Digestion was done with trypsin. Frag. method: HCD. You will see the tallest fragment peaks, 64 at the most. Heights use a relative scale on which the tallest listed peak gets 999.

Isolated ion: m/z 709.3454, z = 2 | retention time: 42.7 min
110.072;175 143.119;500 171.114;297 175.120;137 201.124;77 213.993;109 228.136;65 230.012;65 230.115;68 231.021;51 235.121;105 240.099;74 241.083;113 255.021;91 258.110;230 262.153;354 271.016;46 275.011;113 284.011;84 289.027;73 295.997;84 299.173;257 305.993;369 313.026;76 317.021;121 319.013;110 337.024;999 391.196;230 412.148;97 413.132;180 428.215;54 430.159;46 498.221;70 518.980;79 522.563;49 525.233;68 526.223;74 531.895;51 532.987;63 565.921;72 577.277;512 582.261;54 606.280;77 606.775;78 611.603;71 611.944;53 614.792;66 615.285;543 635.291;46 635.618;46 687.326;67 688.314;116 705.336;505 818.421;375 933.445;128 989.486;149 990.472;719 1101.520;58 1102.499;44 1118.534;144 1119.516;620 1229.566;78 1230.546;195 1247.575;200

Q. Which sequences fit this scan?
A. AVQEGN[Deamidated]IQWESR [0.99]

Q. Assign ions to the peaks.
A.
- 143.119: a2
- 171.114: b2
- 175.120: y1
- 228.136: VQ internal
- 230.115: QE-CO internal
- 240.099: QE-H2O internal
- 258.110: QE internal
- 262.153: y2
- 299.173: b3
- 391.196: y3
- 428.215: b4
- 430.159: QEGN[Deamidated] internal
- 577.277: y4
- 615.285: y10-H2O++
- 687.326: y5-H2O
- 688.314: y5-NH3
- 705.336: y5
- 818.421: y6
- 933.445: y7
- 990.472: y8
- 1119.516: y9
- 1229.566: y10-H2O
- 1230.546: y10-NH3
- 1247.575: y10

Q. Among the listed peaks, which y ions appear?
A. y1, y2, y3, y4, y5, y6, y7, y8, y9 and y10.

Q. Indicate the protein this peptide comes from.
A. F-box only protein 42 (FBXO42, Q6P3S6), residues 96 to 107.

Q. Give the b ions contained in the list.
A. b2, b3 and b4.

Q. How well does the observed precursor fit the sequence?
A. Computed m/z 709.3390, giving +9.1 ppm error.